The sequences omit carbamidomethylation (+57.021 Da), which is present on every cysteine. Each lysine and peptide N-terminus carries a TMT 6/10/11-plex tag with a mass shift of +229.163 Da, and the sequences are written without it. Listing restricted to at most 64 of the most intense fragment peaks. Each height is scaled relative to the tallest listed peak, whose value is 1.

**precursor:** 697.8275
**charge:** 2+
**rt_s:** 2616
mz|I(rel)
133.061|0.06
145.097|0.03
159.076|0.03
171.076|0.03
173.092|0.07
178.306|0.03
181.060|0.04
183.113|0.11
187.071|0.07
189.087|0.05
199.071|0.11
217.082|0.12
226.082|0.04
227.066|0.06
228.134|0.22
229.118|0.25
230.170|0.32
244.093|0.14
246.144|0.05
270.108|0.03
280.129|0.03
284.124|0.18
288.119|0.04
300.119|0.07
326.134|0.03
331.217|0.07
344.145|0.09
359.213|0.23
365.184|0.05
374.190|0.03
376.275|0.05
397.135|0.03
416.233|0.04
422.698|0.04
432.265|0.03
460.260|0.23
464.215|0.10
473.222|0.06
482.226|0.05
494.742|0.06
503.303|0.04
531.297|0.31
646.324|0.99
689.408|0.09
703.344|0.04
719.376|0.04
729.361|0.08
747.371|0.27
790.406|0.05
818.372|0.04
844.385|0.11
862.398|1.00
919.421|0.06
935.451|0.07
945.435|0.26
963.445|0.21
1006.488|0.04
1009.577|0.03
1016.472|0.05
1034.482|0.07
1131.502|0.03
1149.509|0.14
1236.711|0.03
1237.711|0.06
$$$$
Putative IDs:
- ETADTDTADQV, probability 99%
Precursor error: -0.5 ppm; Backbone bonds with an ion: 9 of 10; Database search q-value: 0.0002; Source protein: Alpha-actinin-1 (Actn1, Q7TPR4); Residues: 819-829; Observed mass: 1393.640 Da; Cleavage: one end was not made by the enzyme; Order not fixed by the main ion series: Q10-V11
Fragment matches: 862.398: b6; 646.324: b4; 230.170: whole tag; 531.297: b3; 747.371: b5; 945.435: b7-H2O; 229.118: y2-NH3; 359.213: b1; 460.260: b2; 228.134: y2-H2O; 963.445: b7; 1149.509: b9; 244.093: DQ internal; 217.082: DT internal; 844.385: b6-H2O; 199.071: DT-H2O internal; 344.145: y3-NH3; 729.361: b5-H2O; 935.451: a7; 173.092: TA internal; 187.071: AD internal; 331.217: a1; 1034.482: b8; 1016.472: b8-H2O; 246.144: y2; 189.087: DT-CO internal; 719.376: a5; 1006.488: a8; 288.119: TAD internal; 503.303: a3; 159.076: AD-CO internal; 270.108: TAD-H2O internal; 432.265: a2; 1131.502: b9-H2O; 145.097: TA-CO internal

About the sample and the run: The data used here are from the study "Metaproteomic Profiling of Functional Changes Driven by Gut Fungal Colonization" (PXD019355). Source organism: Mus musculus. Conditions of this sample: material: jejunal tissue. Digestion: trypsin. The instrument in this experiment was Orbitrap Fusion Lumos; ions were fragmented by HCD.